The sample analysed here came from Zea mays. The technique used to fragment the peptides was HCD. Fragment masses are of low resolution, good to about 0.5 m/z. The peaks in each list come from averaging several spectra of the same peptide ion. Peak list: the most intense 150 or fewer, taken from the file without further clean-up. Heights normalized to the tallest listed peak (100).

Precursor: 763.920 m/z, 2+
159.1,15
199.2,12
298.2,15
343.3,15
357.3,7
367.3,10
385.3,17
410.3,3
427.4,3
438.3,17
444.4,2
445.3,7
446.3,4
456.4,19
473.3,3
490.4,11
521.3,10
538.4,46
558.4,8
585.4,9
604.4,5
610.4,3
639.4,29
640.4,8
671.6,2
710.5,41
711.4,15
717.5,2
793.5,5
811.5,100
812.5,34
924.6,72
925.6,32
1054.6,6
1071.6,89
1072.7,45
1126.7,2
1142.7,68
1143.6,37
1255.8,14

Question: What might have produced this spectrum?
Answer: SALLAFLTATPHER
Probability: 99%
Next best: none

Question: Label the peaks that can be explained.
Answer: {"159.1": "b2", "357.3": "a4", "367.3": "b4-H2O", "385.3": "b4", "438.3": "b5-H2O", "456.4": "b5", "521.3": "y4-NH3", "538.4": "y4", "585.4": "b6-H2O", "639.4": "y5", "640.4": "y5 isotope", "710.5": "y6", "711.4": "y6 isotope", "793.5": "y7-H2O", "811.5": "y7", "812.5": "y7 isotope", "924.6": "y8", "925.6": "y8 isotope", "1054.6": "y9-NH3", "1071.6": "y9", "1072.7": "y9 isotope", "1142.7": "y10", "1143.6": "y10 isotope", "1255.8": "y11"}

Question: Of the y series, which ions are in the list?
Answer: y4, y5, y6, y7, y8, y9, y10 and y11.

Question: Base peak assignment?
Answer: Peak at m/z 811.5, assigned y7: the last 7 residues (TATPHER), charge 1+.

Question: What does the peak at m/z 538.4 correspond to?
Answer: The ion y4 accounts for m/z 538.4: the last 4 residues (PHER), charge 1+.